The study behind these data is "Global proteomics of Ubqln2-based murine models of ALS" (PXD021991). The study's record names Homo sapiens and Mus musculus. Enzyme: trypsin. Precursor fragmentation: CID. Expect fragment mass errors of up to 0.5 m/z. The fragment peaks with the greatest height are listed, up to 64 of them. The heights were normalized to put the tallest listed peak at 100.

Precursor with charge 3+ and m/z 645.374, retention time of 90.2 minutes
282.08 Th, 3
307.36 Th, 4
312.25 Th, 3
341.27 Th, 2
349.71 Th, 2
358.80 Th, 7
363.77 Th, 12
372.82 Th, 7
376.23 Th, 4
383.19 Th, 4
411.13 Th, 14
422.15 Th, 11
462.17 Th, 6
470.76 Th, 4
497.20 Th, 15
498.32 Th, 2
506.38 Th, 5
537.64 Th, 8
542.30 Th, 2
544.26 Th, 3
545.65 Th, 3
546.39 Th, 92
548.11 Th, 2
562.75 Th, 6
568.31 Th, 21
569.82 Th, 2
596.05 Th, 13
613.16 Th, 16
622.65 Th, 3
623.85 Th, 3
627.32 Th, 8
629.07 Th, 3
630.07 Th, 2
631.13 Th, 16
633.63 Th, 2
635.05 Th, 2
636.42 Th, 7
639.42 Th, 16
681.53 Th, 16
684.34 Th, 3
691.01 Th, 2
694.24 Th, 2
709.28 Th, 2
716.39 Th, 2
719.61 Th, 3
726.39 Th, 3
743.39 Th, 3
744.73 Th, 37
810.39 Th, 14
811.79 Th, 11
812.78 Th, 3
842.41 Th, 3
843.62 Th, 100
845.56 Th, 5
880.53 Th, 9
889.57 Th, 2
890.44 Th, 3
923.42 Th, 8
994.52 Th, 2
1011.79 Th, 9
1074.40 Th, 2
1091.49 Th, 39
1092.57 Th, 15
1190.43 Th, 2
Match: (+229.16)-SVQSIVPALEIANAHR
ID confidence: confident
Modifications: a TMT 6/10/11-plex tag on the N-terminus | Matched intensity: 76% | Species: Mus musculus | Neutral mass: 1933.100 Da | Cleavage: one end was not made by the enzyme | Residues whose order the peaks leave open: S1-Q3
Assigned peaks: 312.25 y2, 341.27 y6 2+, 383.19 y3, 462.17 y8 2+, 497.20 y4, 498.32 y4 iso1, 506.38 b8 2+, 537.64 y10-H2O 2+ or y10-NH3 2+, 544.26 b3, 546.39 y10 2+, 568.31 y5, 596.05 y11 2+, 627.32 b10 2+, 631.13 b4, 639.42 parent-H2O 3+, 681.53 y6, 719.61 b12 2+, 726.39 b5-H2O, 744.73 b5, 810.39 y7, 811.79 b14 2+, 843.62 b6, 880.53 b15 2+, 923.42 y8, 994.52 y9, 1011.79 b8, 1091.49 y10, 1092.57 y10 iso1